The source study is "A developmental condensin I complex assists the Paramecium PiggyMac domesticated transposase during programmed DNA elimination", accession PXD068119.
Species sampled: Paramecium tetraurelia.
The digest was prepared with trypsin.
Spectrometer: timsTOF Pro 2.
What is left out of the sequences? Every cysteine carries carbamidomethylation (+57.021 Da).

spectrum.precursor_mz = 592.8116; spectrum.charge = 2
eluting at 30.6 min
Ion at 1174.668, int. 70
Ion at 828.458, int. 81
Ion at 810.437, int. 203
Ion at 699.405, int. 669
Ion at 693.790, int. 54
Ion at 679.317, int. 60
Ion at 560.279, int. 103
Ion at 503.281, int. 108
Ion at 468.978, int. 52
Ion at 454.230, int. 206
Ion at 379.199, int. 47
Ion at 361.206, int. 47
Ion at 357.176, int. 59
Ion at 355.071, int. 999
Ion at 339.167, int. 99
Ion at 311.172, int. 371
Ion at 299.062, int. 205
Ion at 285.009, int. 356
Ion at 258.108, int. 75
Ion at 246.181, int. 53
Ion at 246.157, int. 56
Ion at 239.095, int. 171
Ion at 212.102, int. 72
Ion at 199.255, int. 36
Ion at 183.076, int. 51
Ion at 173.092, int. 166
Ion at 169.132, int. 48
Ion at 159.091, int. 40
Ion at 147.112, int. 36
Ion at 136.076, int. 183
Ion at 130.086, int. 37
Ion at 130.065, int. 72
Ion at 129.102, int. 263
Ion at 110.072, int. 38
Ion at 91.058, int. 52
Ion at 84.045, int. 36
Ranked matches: {"EAGVEPVAADVK": "99%"}
Modifications: none | Theoretical neutral mass: 1183.6085 Da | Precursor mass error: +0.2 ppm | Matched intensity: 40% | Backbone bonds with an ion: 7 of 11
Peak identities: 84.045 (E-H2O immonium) | 129.102 (y1-H2O) | 130.086 (y1-NH3) | 147.112 (y1) | 173.092 (a2) | 183.076 (b2-H2O) | 246.181 (y2) | 258.108 (b3) | 339.167 (b4-H2O) | 357.176 (b4) | 361.206 (y3) | 454.230 (internal PVAAD) | 503.281 (y5) | 699.405 (y7) | 810.437 (y8-H2O)